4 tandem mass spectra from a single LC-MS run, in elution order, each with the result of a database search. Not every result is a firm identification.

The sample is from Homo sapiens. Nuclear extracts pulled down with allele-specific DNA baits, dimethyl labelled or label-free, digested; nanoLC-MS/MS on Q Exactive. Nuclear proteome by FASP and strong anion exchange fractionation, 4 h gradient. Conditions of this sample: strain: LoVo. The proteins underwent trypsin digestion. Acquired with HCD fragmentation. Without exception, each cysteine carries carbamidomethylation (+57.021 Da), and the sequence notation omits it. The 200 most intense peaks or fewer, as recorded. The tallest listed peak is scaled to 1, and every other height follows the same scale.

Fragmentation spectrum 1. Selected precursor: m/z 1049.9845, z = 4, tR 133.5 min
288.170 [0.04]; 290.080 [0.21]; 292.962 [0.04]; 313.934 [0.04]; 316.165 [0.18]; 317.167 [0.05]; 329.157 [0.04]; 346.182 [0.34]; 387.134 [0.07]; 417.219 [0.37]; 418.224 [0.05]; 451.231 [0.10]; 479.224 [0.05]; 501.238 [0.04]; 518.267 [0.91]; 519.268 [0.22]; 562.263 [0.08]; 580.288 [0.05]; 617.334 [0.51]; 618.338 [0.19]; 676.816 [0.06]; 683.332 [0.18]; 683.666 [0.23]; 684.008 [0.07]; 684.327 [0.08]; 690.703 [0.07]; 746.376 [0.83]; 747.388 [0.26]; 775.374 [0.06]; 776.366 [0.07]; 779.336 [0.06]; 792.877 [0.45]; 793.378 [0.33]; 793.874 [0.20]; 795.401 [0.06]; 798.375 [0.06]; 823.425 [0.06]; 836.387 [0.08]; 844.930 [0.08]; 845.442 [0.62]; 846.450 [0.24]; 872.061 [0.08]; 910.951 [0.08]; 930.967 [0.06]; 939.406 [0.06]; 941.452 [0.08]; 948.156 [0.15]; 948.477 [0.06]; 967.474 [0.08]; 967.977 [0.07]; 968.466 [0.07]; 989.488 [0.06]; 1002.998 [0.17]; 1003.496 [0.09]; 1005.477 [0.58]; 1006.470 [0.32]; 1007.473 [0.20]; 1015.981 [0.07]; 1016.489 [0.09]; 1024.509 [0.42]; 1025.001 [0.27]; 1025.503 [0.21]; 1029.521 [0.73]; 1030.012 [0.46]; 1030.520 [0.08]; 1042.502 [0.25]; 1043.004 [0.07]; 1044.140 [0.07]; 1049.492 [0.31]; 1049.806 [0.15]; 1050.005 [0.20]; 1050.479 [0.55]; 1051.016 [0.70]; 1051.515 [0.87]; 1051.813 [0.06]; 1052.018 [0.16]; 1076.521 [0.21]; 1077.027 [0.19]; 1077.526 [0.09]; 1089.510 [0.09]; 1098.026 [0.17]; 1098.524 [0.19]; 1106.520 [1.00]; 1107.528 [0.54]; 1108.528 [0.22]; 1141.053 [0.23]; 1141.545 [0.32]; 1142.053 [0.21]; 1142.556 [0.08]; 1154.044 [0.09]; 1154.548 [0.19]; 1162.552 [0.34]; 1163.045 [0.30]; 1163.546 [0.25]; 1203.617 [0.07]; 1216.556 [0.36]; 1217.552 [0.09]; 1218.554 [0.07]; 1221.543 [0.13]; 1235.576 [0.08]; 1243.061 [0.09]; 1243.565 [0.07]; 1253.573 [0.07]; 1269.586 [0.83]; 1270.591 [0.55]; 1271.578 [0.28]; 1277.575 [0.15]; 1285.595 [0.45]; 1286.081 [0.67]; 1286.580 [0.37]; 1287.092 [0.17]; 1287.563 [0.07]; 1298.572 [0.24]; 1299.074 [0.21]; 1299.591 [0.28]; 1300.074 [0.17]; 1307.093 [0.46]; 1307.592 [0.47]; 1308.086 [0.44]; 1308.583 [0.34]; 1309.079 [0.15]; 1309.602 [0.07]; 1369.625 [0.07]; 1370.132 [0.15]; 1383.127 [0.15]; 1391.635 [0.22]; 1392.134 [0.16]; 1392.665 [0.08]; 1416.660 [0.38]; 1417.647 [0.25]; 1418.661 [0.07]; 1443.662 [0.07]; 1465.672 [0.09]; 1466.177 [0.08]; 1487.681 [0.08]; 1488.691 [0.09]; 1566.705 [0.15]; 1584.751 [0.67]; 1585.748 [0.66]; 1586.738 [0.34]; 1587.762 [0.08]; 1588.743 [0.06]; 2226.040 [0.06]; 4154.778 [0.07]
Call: (+43.01)-KGINQHVQNGYHGIVMNNFECEPAFYTCVEVTAGNR
Certainty: 99%
Not ruled out: nothing close
Chemical formula: C180H270N54O57S3 | Mass error: +0.9 ppm | Explained intensity: 53% | Bonds covered: 18 of 35 | From protein: Structural maintenance of chromosomes protein 3 (SMC3, Q9UQE7) | Observed mass: 4195.909 Da | Stretches of unproven order: K1-I14, M16-N17, C21-E22, G34-R36
Peak annotations:
m/z 290.08: int. EC
m/z 316.17: int. PAF
m/z 317.17: int. PAF isotope
m/z 329.16: y3-NH3
m/z 346.18: y3
m/z 387.13: int. CEP
m/z 417.22: y4
m/z 418.22: y4 isotope
m/z 501.24: y5-NH3
m/z 518.27: y5
m/z 519.27: y5 isotope
m/z 617.33: y6
m/z 618.34: y6 isotope
m/z 683.33: b18(3+)
m/z 683.67: b18(3+) isotope
m/z 746.38: y7
m/z 775.37: b20(3+)
m/z 792.88: y14(2+)
m/z 793.38: y14(2+) isotope
m/z 793.87: y14(2+) 2nd isotope
m/z 795.40: b14(2+)
m/z 844.93: b15(2+)
m/z 845.44: y8
m/z 846.45: y8 isotope
m/z 967.47: b17(2+)
m/z 967.98: b17(2+) isotope
m/z 1005.48: y9
m/z 1015.98: b18-NH3(2+)
m/z 1016.49: b18-NH3(2+) isotope
m/z 1024.51: b18(2+)
m/z 1089.51: y10-NH3
m/z 1098.03: b19(2+)
m/z 1098.52: b19(2+) isotope
m/z 1106.52: y10
m/z 1107.53: y10 isotope
m/z 1108.53: y10 2nd isotope
m/z 1154.04: b20-NH3(2+)
m/z 1154.55: b20-NH3(2+) isotope
m/z 1162.55: b20(2+)
m/z 1163.05: b20(2+) isotope
m/z 1163.55: b20(2+) 2nd isotope
m/z 1269.59: y11
m/z 1270.59: y11 isotope
m/z 1298.57: b22-NH3(2+)
m/z 1299.07: b22-NH3(2+) isotope
m/z 1307.09: b22(2+)
m/z 1307.59: b22(2+) isotope
m/z 1308.09: b22(2+) 2nd isotope
m/z 1308.58: b22(2+) 3rd isotope
m/z 1416.66: y12
m/z 1487.68: y13
m/z 1488.69: y13 isotope
m/z 1584.75: y14
m/z 1585.75: y14 isotope
m/z 1586.74: y14 2nd isotope

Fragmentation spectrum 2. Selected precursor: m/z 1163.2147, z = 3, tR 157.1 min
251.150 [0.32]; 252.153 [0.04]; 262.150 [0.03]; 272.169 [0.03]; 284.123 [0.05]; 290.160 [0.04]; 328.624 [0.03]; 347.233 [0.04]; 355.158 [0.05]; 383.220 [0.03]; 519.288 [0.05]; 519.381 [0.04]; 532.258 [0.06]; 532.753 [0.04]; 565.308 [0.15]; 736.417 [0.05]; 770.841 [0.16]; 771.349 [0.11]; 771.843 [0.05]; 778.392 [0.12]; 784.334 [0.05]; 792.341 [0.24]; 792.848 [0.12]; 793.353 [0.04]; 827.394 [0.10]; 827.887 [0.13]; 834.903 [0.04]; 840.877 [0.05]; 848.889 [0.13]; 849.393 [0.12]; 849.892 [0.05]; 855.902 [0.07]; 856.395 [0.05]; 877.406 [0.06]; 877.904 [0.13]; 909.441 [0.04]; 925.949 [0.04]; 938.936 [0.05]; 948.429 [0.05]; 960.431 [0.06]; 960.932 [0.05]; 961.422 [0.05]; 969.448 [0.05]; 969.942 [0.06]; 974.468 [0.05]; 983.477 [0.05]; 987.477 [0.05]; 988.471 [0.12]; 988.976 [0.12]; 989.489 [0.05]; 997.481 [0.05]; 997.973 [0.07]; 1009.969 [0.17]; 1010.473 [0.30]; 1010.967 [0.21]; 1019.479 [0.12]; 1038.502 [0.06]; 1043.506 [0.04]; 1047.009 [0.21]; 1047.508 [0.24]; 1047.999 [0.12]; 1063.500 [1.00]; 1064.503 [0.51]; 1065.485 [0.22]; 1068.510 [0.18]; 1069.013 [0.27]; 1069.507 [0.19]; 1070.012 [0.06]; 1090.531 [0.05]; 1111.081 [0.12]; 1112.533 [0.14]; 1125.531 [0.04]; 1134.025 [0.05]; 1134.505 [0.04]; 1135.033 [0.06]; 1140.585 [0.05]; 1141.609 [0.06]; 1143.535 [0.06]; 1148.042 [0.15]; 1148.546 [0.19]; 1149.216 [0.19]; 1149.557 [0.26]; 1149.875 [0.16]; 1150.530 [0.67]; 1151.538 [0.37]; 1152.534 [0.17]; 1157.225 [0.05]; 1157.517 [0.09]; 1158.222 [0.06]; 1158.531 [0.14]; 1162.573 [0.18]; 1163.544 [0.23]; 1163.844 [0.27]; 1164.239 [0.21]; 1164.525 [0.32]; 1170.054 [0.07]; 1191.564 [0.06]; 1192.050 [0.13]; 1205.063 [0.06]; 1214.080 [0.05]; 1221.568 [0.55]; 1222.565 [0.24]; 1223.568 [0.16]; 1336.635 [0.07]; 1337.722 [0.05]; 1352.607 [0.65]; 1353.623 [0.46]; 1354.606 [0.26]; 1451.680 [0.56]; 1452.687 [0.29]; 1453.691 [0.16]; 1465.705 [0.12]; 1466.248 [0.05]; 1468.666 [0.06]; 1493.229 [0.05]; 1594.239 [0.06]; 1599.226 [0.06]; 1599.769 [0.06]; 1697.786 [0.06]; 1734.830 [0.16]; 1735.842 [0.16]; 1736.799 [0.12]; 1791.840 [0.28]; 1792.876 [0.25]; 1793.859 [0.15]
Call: HISNLK(+43.01)SMDHFDDIGPSVVMASPGMMQSGLSR
Certainty: 50%
Not ruled out: (+43.01)-HISNLKSMDHFDDIGPSVVMASPGMMQSGLSR (confidence 45%)
Localization is not certain.
From protein: Cleavage and polyadenylation specificity factor subunit 3 (CPSF3, Q9UKF6) | Observed mass: 3486.622 Da
Peak annotations (top candidate):
m/z 251.15: b2
m/z 252.15: b2 isotope
m/z 262.15: y2
m/z 519.29: y5
m/z 532.26: y10(2+)
m/z 565.31: b5
m/z 736.42: b6
m/z 778.39: y7
m/z 792.34: b13(2+)
m/z 792.85: b13(2+) isotope
m/z 793.35: b13(2+) 2nd isotope
m/z 848.89: b14(2+)
m/z 849.39: b14(2+) isotope
m/z 849.89: b14(2+) 2nd isotope
m/z 877.41: b15(2+)
m/z 948.43: y9-H2O
m/z 960.43: b17-H2O(2+)
m/z 960.93: b17-H2O(2+) isotope
m/z 969.45: b17(2+)
m/z 969.94: b17(2+) isotope
m/z 1009.97: b18-H2O(2+)
m/z 1010.47: y20(2+)
m/z 1010.97: y20(2+) isotope
m/z 1063.50: y10
m/z 1064.50: y10 isotope
m/z 1068.51: b19(2+)
m/z 1069.01: b19(2+) isotope
m/z 1069.51: b19(2+) 2nd isotope
m/z 1070.01: b19(2+) 3rd isotope
m/z 1125.53: b20-NH3(2+)
m/z 1134.03: b20(2+)
m/z 1150.53: y11
m/z 1151.54: y11 isotope
m/z 1152.53: y11 2nd isotope
m/z 1221.57: y12
m/z 1222.57: y12 isotope
m/z 1223.57: y12 2nd isotope
m/z 1352.61: y13
m/z 1451.68: y14
m/z 1452.69: y14 isotope
m/z 1453.69: y14 2nd isotope
m/z 1468.67: b12
m/z 1734.83: y17
m/z 1735.84: y17 isotope
m/z 1791.84: y18

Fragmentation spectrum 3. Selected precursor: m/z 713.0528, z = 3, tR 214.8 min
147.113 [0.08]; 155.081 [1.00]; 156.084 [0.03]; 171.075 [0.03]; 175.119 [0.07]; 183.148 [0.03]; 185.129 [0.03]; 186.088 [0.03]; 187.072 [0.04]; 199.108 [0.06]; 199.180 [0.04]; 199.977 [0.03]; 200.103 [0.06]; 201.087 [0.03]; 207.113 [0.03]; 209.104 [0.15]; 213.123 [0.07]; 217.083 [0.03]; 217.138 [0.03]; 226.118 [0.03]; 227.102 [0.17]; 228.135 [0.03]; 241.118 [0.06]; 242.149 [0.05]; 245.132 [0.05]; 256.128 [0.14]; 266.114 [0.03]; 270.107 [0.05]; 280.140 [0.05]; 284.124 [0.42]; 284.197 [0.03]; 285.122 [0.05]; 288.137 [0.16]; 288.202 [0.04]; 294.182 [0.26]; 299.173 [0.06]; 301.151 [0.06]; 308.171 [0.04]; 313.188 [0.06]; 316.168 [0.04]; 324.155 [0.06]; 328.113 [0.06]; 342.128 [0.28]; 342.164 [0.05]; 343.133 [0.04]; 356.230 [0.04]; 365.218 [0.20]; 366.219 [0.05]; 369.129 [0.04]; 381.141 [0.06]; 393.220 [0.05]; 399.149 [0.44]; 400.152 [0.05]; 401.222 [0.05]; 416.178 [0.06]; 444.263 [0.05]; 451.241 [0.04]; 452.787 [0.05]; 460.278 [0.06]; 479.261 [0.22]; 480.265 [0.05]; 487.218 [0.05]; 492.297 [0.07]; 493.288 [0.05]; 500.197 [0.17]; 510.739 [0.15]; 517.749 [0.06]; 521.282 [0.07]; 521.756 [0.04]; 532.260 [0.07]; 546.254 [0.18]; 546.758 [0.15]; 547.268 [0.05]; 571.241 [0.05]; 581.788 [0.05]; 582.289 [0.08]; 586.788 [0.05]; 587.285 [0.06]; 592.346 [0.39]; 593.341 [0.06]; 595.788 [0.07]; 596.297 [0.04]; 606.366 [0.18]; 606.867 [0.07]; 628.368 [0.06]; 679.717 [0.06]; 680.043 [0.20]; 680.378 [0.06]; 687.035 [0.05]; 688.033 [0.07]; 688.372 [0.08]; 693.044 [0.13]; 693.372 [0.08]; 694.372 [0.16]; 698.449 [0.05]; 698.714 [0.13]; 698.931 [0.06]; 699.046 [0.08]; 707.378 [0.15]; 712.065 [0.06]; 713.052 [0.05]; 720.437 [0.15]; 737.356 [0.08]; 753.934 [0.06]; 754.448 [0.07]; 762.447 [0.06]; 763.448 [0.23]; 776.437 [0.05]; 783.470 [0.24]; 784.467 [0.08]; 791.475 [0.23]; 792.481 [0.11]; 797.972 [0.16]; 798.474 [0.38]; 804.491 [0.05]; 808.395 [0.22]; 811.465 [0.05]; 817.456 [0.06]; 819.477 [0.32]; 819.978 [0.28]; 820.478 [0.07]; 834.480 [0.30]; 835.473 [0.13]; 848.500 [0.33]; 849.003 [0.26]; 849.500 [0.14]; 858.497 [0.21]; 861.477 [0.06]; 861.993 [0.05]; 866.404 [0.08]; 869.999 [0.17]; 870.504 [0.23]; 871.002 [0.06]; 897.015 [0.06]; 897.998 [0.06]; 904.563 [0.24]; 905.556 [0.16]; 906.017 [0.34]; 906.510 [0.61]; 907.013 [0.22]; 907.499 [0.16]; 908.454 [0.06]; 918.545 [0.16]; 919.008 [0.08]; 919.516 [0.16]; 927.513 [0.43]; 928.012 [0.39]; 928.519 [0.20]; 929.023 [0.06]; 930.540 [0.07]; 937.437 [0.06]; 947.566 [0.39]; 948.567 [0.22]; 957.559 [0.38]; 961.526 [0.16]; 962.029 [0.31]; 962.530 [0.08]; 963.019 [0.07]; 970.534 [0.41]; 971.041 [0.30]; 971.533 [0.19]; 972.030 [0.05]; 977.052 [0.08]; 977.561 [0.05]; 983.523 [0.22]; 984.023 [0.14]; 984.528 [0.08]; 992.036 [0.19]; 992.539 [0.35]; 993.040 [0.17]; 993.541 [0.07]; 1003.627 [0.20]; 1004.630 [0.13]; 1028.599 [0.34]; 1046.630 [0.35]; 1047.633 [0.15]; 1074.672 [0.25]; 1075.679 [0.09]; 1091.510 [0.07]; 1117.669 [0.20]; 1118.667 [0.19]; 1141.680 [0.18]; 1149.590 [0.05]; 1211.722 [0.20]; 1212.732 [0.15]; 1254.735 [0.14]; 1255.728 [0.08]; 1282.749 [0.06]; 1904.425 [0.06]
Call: GPEDTAQLAHAVLAK(+43.01)LNAFK
Certainty: 99%
Not ruled out: nothing close
Chemical formula: C95H153N27O29 | Mass error: +1.8 ppm | Explained intensity: 49% | Bonds covered: 16 of 19 | From protein: Syntaxin-binding protein 2 (STXBP2, Q15833) | Observed mass: 2136.137 Da | Stretches of unproven order: G1-P2, Q7-A9
Peak annotations:
m/z 147.11: y1
m/z 155.08: b2
m/z 156.08: b2 isotope
m/z 185.13: int. LA
m/z 186.09: int. NA
m/z 199.11: int. PE-CO
m/z 200.10: int. AQ
m/z 209.10: int. AH
m/z 217.08: int. DT
m/z 227.10: int. PE
m/z 228.14: int. LN
m/z 242.15: int. QL
m/z 256.13: a3
m/z 266.11: b3-H2O
m/z 280.14: int. AHA
m/z 284.12: b3
m/z 284.20: int. AVL
m/z 294.18: y2
m/z 299.17: int. LNA
m/z 301.15: int. TAQ
m/z 308.17: int. HAV
m/z 313.19: int. AQL
m/z 342.13: int. PED
m/z 343.13: int. PED isotope
m/z 356.23: int. LAK(+43.01)
m/z 365.22: y3
m/z 366.22: y3 isotope
m/z 381.14: b4-H2O
m/z 399.15: b4
m/z 400.15: b4 isotope
m/z 416.18: int. DTAQ
m/z 479.26: y4
m/z 480.27: y4 isotope
m/z 500.20: b5
m/z 510.74: b10(2+)
m/z 546.25: b11(2+)
m/z 546.76: b11(2+) isotope
m/z 571.24: b6
m/z 586.79: b12-H2O(2+)
m/z 587.29: b12-NH3(2+)
m/z 592.35: y5
m/z 595.79: b12(2+)
m/z 707.38: parent-NH3(3+)
m/z 713.05: parent(3+)
m/z 763.45: y6
m/z 817.46: y7-NH3
m/z 819.48: y15(2+)
m/z 819.98: y15(2+) isotope
m/z 820.48: y15(2+) 2nd isotope
m/z 834.48: y7
m/z 861.48: y16-NH3(2+)
m/z 870.00: y16(2+)
m/z 870.50: y16(2+) isotope
m/z 871.00: y16(2+) 2nd isotope
m/z 919.01: y17-NH3(2+)
m/z 919.52: y17-NH3(2+) isotope
m/z 927.51: y17(2+)
m/z 928.01: y17(2+) isotope
m/z 928.52: y17(2+) 2nd isotope
m/z 929.02: y17(2+) 3rd isotope
m/z 930.54: y8-NH3
m/z 947.57: y8
m/z 948.57: y8 isotope
m/z 983.52: y18-NH3(2+)
m/z 984.02: y18-NH3(2+) isotope
m/z 984.53: y18-NH3(2+) 2nd isotope
m/z 992.04: y18(2+)
m/z 992.54: y18(2+) isotope
m/z 993.04: y18(2+) 2nd isotope
m/z 993.54: y18(2+) 3rd isotope
m/z 1046.63: y9
m/z 1047.63: y9 isotope
m/z 1091.51: b11
m/z 1117.67: y10
m/z 1118.67: y10 isotope
m/z 1254.74: y11
m/z 1255.73: y11 isotope

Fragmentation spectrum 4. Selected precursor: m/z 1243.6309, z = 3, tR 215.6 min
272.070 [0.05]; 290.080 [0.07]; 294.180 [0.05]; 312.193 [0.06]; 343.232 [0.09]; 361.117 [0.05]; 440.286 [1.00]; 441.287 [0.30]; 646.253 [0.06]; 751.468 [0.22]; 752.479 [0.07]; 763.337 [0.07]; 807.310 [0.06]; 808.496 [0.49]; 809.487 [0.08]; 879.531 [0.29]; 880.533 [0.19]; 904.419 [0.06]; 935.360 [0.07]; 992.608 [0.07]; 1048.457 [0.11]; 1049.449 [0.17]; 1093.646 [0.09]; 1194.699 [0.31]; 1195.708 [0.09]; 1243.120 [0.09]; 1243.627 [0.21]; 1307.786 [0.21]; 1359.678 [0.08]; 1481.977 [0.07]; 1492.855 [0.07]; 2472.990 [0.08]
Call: (+43.01)-VGECEASAMLPLECQYLNKNALTTLAGPLTPPVK
Certainty: 85%
Not ruled out: another sequence or form (confidence 15%)
Chemical formula: C162H266N42O52S3 | Mass error: +2.3 ppm | Explained intensity: 77% | Bonds covered: 10 of 33 | From protein: Negative elongation factor A (NELFA, Q9H3P2) | Observed mass: 3727.871 Da | Stretches of unproven order: V1-K19, N20-A21, P28-T30, P32-K34
Peak annotations:
m/z 272.07: int. EC-H2O
m/z 290.08: int. EC
m/z 294.18: int. PPV
m/z 343.23: y3
m/z 361.12: int. CEA
m/z 440.29: y4
m/z 441.29: y4 isotope
m/z 751.47: y7
m/z 808.50: y8
m/z 879.53: y9
m/z 880.53: y9 isotope
m/z 992.61: y10
m/z 1093.65: y11
m/z 1194.70: y12
m/z 1195.71: y12 isotope
m/z 1243.63: parent(3+)
m/z 1307.79: y13
m/z 1492.86: y15